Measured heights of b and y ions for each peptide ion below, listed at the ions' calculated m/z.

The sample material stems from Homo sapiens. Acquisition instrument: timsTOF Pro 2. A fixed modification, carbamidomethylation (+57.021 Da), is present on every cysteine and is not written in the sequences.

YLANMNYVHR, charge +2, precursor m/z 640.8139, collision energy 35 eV
	411.246 100 [y3]
	593.275 61 [b5]
	312.178 52 [y2]
	277.155 51 [b2]
	688.353 44 [y5]
	1004.473 43 [y8]
	574.310 38 [y4]
	819.393 38 [y6]
	1106.509 31 [b9]
	1117.557 27 [y9]
	933.436 17 [y7]

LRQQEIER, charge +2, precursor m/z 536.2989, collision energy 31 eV
	655.352 100 [b5]
	768.436 91 [b6]
	674.347 75 [y5]
	897.479 66 [b7]
	802.405 57 [y6]

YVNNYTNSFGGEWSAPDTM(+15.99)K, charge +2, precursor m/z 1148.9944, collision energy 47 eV
	607.276 100 [y5]
	678.313 60 [y6]
	956.411 54 [b8]
	755.336 46 [b6]
	765.345 40 [y7]
	1103.479 32 [b9]
	1643.701 30 [y15]
	1690.713 26 [b15]
	1194.510 25 [y11]
	1137.488 24 [y10]
	491.225 22 [b4]
	1542.653 19 [y14]

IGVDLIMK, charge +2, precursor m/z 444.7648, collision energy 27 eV
	775.438 100 [y7]
	504.321 39 [y4]
	718.417 29 [y6]
	278.153 24 [y2]
	391.237 23 [y3]
	385.208 18 [b4]
	619.348 17 [y5]
	498.292 14 [b5]

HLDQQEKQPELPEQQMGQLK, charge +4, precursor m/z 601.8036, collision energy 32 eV
	673.839 100 [b11(2+)]
	751.337 53 [b6]
	366.177 52 [b3]
	617.297 49 [b10(2+)]
	832.435 45 [y7]
	388.255 43 [y3]
	722.365 42 [b12(2+)]
	704.376 42 [y6]
	1007.490 41 [b8]
	961.477 39 [y8]
	1058.530 39 [y9]
	622.294 37 [b5]
	445.277 29 [y4]
	504.249 28 [b8(2+)]
	260.197 26 [y2]
	529.769 25 [y9(2+)]
	879.432 18 [b7]
	586.311 12 [y10(2+)]
	576.317 11 [y5]

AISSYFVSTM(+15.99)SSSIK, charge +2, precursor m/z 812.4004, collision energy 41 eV
	1102.545 100 [y10]
	856.408 98 [y8]
	955.477 89 [y9]
	956.472 63 [b9]
	668.328 60 [y6]
	260.197 58 [y2]
	359.193 49 [b4]
	521.293 49 [y5]
	768.393 46 [b7]
	434.261 44 [y4]
	522.256 43 [b5]
	855.425 43 [b8]
	1265.608 37 [y11]
	1103.508 33 [b10]
	769.376 31 [y7]
	1352.640 31 [y12]
	1439.672 30 [y13]
	669.324 24 [b6]

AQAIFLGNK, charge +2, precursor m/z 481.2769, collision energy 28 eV
	431.261 100 [y4]
	701.398 92 [b7]
	762.451 84 [y7]
	578.330 63 [y5]
	815.441 56 [b8]
	691.414 50 [y6]

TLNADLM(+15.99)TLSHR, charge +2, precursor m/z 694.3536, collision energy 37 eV
	329.182 100 [b3]
	312.178 82 [y2]
	613.342 75 [y5]
	760.377 69 [y6]
	399.210 68 [y3]
	400.219 66 [b4]
	876.413 64 [b8]
	873.461 59 [y7]
	515.246 55 [b5]
	1173.568 46 [y10]
	512.294 43 [y4]
	989.497 34 [b9]
	988.488 32 [y8]
	1059.525 26 [y9]